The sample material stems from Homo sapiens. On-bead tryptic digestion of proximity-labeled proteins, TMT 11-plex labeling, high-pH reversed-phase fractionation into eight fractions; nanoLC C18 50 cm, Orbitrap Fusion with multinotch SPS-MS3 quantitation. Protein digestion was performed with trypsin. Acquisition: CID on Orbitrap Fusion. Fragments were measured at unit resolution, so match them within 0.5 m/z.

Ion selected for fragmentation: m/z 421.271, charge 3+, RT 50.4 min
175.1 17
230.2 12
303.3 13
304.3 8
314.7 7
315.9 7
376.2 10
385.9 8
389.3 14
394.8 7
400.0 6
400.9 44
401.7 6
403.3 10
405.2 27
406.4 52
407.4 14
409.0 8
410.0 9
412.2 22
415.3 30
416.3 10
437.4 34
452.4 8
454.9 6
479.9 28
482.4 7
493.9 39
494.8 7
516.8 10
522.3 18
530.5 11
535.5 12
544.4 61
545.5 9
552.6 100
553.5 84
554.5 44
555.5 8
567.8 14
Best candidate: [TMT6plex]-K[TMT6plex]ATNLTR
Assignment confidence: fair
Annotated peaks: y1 (175.1) | y3 (389.3) | b4++ (437.4) | b5++ (493.9) | b6++ (544.4) | b6-H2O++ (535.5) | parent-H2O+++ (415.3)